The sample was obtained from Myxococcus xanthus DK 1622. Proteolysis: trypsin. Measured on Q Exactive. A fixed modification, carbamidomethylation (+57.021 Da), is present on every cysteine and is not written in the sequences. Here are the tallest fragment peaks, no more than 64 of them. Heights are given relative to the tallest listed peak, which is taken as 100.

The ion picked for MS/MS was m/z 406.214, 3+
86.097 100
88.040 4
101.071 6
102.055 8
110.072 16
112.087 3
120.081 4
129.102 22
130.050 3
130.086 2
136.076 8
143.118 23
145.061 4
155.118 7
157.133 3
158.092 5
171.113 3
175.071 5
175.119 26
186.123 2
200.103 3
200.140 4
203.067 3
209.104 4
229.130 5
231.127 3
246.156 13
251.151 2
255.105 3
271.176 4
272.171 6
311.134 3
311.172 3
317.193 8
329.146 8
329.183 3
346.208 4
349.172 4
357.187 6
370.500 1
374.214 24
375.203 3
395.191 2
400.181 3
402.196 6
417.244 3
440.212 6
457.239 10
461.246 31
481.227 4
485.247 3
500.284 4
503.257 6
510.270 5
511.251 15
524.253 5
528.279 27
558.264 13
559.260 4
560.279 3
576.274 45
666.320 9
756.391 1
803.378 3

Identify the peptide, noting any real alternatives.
{"KAEQAIDSGAAR": "very strong"}

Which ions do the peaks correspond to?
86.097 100 imm(L/I)
88.040 4 imm(D)
101.071 6 imm(Q)
102.055 8 imm(E)
110.072 16 ?
112.087 3 imm(R-NH3)
120.081 4 ?
129.102 22 ?
130.050 3 ?
130.086 2 ?
136.076 8 ?
143.118 23 ?
145.061 4 int. SG
155.118 7 ?
157.133 3 ?
158.092 5 y1-NH3
171.113 3 ?
175.071 5 int. DS-CO
175.119 26 y1
186.123 2 ?
200.103 3 int. QA
200.140 4 b2
203.067 3 int. DS
209.104 4 ?
229.130 5 y2-NH3
231.127 3 y5 2+
246.156 13 y2
251.151 2 ?
255.105 3 ?
271.176 4 ?
272.171 6 ?
311.134 3 int. AEQ-H2O
311.172 3 b3-H2O
317.193 8 y3
329.146 8 int. AEQ
329.183 3 b3
346.208 4 ?
349.172 4 ?
357.187 6 y4-NH3
370.500 1 ?
374.214 24 y4
375.203 3 ?
395.191 2 ?
400.181 3 int. AEQA
402.196 6 ?
417.244 3 ?
440.212 6 b4-NH3
457.239 10 b4
461.246 31 y5
481.227 4 ?
485.247 3 ?
500.284 4 a5
503.257 6 ?
510.270 5 b5-H2O
511.251 15 b5-NH3
524.253 5 ?
528.279 27 b5
558.264 13 y6-H2O
559.260 4 ?
560.279 3 ?
576.274 45 y6
666.320 9 ?
756.391 1 b7
803.378 3 ?

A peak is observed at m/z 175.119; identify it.
The peak at m/z 175.119 is the ion y1, which here means the last residue (R), charge 1+.

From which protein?
Anthranilate phosphoribosyltransferase (trpD, Q1CZH6), residues 315 to 326.

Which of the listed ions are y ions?
y1, y2, y3, y4, y5 and y6.